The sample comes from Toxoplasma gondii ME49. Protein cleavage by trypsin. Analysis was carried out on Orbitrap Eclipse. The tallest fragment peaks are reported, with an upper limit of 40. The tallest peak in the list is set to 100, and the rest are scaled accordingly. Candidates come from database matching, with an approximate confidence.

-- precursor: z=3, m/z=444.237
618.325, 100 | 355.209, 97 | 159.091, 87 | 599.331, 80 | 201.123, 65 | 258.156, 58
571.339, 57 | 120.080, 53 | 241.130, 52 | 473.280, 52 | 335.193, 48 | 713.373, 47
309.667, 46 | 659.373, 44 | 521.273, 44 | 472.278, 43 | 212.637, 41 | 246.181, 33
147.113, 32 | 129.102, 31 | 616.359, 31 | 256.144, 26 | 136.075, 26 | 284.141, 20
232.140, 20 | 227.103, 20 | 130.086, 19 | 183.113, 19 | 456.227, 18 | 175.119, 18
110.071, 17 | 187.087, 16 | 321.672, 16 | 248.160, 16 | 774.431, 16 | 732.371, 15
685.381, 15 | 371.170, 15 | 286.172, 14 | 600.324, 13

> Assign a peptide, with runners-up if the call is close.
1) TRPPFNPWSTK - 99%

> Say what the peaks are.
120.080  imm. F
129.102  y1-H2O
130.086  y1-NH3
147.113  y1
159.091  imm. W
241.130  b2-NH3
248.160  y2
256.144  PW-CO internal
258.156  b2
284.141  PW internal
309.667  y5 2+
335.193  y3
355.209  b3
371.170  PWS internal
456.227  PPFN internal
521.273  y4
571.339  a5
599.331  b5
618.325  y5
685.381  a6
713.373  b6
732.371  y6

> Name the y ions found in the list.
y1, y2, y3, y4, y5 and y6.

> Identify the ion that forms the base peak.
Ion y5 is the peak at m/z 618.325: the last 5 residues (PWSTK), charge 1+.

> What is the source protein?
Uncharacterized protein (TGME49_230180, A0A125YG37), residues 428 to 438.